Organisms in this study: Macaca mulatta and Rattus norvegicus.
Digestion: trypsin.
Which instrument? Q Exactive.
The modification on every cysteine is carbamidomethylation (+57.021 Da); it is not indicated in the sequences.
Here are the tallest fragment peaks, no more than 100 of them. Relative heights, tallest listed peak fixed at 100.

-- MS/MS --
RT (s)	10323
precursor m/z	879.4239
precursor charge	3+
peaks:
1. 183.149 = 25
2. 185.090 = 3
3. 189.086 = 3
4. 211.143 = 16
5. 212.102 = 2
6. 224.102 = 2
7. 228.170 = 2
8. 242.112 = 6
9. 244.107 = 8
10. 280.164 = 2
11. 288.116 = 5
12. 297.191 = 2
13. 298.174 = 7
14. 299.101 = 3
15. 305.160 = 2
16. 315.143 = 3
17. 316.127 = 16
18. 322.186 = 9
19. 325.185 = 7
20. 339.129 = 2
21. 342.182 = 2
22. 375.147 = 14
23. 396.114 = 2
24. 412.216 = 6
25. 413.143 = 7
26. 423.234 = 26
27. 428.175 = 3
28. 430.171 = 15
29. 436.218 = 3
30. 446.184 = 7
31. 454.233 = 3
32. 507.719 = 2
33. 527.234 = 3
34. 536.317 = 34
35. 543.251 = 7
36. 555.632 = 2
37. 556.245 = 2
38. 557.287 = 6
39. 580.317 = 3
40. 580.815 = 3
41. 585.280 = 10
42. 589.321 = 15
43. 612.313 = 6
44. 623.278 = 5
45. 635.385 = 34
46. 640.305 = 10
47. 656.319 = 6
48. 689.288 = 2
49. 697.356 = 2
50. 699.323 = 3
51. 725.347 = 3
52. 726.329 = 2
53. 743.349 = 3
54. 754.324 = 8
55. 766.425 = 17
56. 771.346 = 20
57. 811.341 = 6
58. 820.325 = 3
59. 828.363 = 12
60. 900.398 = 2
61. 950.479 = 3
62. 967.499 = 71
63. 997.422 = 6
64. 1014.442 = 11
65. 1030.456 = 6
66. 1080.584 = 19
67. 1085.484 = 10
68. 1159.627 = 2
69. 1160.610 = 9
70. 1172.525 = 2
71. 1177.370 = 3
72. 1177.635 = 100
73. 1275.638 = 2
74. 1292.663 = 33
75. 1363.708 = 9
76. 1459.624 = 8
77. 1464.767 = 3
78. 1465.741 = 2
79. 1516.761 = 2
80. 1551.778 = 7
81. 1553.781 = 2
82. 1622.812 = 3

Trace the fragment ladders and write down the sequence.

The precursor has m/z 879.4239 and charge 3+, which gives a neutral mass of 2635.250 Da.

We read the y series from the C-terminus, starting from water plus a proton (19.018):
y2 322.186: +303.168 = tentatively F + R, order unknown
y3 423.234: +101.048 = T
y4 536.317: +113.083 = L/I
y5 635.385: +99.068 = V
y6 766.425: +131.040 = M
y8 967.499: +201.074 = tentatively N + S, order unknown
y9 1080.584: +113.085 = L/I
y10 1177.635: +97.051 = P
y11 1292.663: +115.028 = D
y12 1363.708: +71.045 = A
y14 1551.778: +188.070 = tentatively G + M, or S + T, order unknown
y15 1622.812: +71.034 = A
The gap from the last y ion to the whole peptide (MH+) is 1013.45, which corresponds to an unread stretch

b series read N-terminus first; origin at a proton (1.007):
b2 316.127: +315.120 = tentatively E + W, order unknown
b3 430.171: +114.044 = N
b5 640.305: +210.134 = tentatively L/I + P, order unknown
b6 771.346: +131.041 = M
b7 828.363: +57.017 = G
b8 1014.442: +186.079 = W
b9 1085.484: +71.042 = A
b10 1172.525: +87.041 = S
b(n) 1459.624: +287.099 = an unread stretch

b 1172.525 plus y 1363.708 differs from the neutral mass plus two protons by 101.03 = T

Putting the steps together: {315.120}N{210.134}MGWASTADPL{201.074}MVLT{303.168}. This is not a full sequence. Leu and Ile weigh the same, so both are written L.

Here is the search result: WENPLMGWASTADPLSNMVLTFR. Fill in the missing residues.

WE weighs 315.122, for the gap of 315.120.
PL weighs 210.137, for the gap of 210.134.
SN weighs 201.075, for the gap of 201.074.
FR weighs 303.170, for the gap of 303.168.
Its calculated mass is 2635.256 Da, and the precursor gives 2635.250.

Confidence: 99%
Annotation:
y10+: 1177.635
y8+: 967.499
y5+: 635.385
y4+: 536.317
y11+: 1292.663
y3+: 423.234
internal PL-CO: 183.149
b6+: 771.346
y9+: 1080.584
y6+: 766.425
internal PL: 211.143
b2+: 316.127
b3+: 430.171
y10++: 589.321
internal MGW: 375.147
b7+: 828.363
b8+: 1014.442
internal PLMGW: 585.280
b5+: 640.305
b9+: 1085.484
y2+: 322.186
y12+: 1363.708
y10-NH3+: 1160.610
internal GW: 244.107
b6-NH3+: 754.324
b13+: 1459.624
internal NPL: 325.185
b3-NH3+: 413.143
y14+: 1551.778
internal PLS: 298.174
internal MGWA: 446.184
internal PLMGWA: 656.319
a5+: 612.313
b7-NH3+: 811.341
b8-NH3+: 997.422
internal PLSN: 412.216
b5-NH3+: 623.278
internal TAD: 288.116
a6+: 743.349
y10-H2O++ isotope: 580.815
internal GWA: 315.143
y8-NH3+: 950.479
y10-H2O++: 580.317
y15+: 1622.812
internal ST: 189.086
y10-H2O+: 1159.627
y11-NH3+: 1275.638
b10+: 1172.525
y2-NH3+: 305.160
internal PLM: 342.182
internal NP: 212.102
internal PLS-H2O: 280.164